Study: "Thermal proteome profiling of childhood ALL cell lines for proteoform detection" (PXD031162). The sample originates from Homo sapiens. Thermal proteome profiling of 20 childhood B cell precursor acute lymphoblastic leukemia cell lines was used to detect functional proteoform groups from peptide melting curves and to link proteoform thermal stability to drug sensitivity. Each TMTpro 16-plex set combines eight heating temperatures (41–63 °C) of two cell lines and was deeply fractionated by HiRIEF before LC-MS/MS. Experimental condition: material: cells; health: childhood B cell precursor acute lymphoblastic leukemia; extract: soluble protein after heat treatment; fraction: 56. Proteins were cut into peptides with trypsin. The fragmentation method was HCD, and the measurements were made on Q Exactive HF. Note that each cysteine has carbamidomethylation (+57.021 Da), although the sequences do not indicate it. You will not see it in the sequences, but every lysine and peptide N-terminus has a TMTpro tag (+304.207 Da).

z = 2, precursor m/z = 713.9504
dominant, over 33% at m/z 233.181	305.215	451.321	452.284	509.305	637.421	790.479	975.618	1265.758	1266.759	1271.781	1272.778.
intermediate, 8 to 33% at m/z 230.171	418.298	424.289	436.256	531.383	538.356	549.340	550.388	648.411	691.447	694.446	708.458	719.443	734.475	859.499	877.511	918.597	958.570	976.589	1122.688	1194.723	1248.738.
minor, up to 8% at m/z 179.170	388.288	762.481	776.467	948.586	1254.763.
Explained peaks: 451.321 y1 | 550.388 y2 | 637.421 y3 | 708.458 y4 | 918.597 y6 | 975.618 y7 | 452.284 b1 | 509.305 b2 | 719.443 b4 | 790.479 b5 | 877.511 b6 | 976.589 b7 | 859.499 b6-H2O | 958.570 b7-H2O | 424.289 a1 | 691.447 a4 | 762.481 a5 | 948.586 a7 | 305.215 intact tag
Peptide candidates:
1. FGPLASVK, 99%
Modified residues: only the fixed ones
Monoisotopic mass: 1425.8841 Da
Error: +1.5 ppm
Explained intensity: 52%
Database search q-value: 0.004
From protein: U2 snRNP-associated SURP motif-containing protein (U2SURP, O15042)
Precursor neutral mass: 1425.886 Da
Order not fixed by the main ion series: P3-L4